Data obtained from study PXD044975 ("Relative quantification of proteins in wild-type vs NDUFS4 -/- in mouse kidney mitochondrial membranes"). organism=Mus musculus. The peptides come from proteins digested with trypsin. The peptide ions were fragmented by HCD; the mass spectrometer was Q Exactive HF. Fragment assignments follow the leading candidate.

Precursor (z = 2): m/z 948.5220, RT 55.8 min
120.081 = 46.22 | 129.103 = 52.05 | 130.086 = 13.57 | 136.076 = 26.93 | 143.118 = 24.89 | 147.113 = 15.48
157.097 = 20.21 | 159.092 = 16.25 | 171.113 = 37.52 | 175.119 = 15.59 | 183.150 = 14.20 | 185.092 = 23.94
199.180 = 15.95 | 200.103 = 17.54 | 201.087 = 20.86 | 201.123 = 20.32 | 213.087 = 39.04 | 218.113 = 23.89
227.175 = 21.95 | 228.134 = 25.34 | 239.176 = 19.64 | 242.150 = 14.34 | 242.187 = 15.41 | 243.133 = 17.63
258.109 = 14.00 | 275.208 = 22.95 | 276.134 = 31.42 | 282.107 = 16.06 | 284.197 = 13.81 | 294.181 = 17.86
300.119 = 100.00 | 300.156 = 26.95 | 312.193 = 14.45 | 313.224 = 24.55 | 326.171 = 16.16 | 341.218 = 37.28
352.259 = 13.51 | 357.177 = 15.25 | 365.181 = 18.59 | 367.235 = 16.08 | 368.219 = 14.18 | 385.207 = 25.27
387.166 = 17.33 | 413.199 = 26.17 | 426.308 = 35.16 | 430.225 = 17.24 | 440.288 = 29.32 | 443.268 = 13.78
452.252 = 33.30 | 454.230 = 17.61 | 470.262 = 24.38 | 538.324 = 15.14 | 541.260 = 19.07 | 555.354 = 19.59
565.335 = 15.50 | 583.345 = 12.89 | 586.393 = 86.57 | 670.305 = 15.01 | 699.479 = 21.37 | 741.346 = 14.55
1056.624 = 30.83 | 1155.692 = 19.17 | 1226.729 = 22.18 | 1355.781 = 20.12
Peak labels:
y1 +K 147.113
y2 +K 275.208
y5 +PTL 586.393
y6 +L 699.479
y9 +EEV 1056.624
y10 +V 1155.692
y11 +A 1226.729
y12 +E 1355.781
b2 +SP 185.092
b3 +D 300.119
b4 +L 413.199
b5 +Q 541.260
b6 +E 670.305
b7 +A 741.346
y1-H2O 129.103
y1-NH3 130.086
b3-H2O 282.107
a2 157.097
a4 385.207
int(LPT-H2O) 294.181
int(EAV) 300.156
int(LPT) 312.193
int(PDL) 326.171
int(DLQ) 357.177
int(PTLK) 440.288
int(PDLQ) 454.230
Top candidate: SPDLQEAVEEVLPTLKK, almost certain, 99%
Modifications: none | Formula: C84H142N20O29 | Error: +2.3 ppm | Intensity explained: 46% | Backbone bonds with an ion: 11 of 16 | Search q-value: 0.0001 | Source protein: Long-chain fatty acid transport protein 2 (Slc27a2, O35488) | Species: Mus musculus | Observed mass: 1895.029 Da | Specificity: one end was not made by the enzyme | Residues the ladder does not order: S1-P2, E9-V11, P13-L15